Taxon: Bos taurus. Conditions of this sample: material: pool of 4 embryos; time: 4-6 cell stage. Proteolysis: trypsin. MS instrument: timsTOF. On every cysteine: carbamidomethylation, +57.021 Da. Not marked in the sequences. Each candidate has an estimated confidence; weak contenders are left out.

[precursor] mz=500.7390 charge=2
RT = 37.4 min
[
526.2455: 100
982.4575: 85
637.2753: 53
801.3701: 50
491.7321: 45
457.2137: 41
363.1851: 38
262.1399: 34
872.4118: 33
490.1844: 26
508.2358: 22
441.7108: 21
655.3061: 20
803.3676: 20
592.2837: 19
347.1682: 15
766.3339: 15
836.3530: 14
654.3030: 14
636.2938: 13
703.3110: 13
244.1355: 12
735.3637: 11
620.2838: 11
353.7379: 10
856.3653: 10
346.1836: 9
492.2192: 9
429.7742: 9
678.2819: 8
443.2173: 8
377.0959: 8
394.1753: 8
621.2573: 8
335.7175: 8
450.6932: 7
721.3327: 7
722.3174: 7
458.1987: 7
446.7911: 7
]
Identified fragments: 347.1682 is b3; 363.1851 is y3; 457.2137 is b4-H2O; 458.1987 is b4-NH3; 491.7321 is parent-H2O++; 492.2192 is parent-NH3++; 508.2358 is y4-H2O; 526.2455 is y4; 620.2838 is b5-H2O; 636.2938 is y5-H2O; 637.2753 is y5-NH3; 654.3030 is y5; 836.3530 is b7-H2O
Putative peptide: MKSQYSEK, 0.85; or something else, 0.15
Elemental formula: C42H69N11O15S
Calculated monoisotopic mass: 999.4695 Da
Precursor error: -6.1 ppm
Bond coverage: 3 of 7
Protein match: tRNA (guanosine(18)-2'-O)-methyltransferase TARBP1 (TARBP1, F1N6T6)
Position in protein: 653-660
Species: Bos taurus
Observed mass: 999.463 Da
Order not shown by the fragments: M1-S3, S6-K8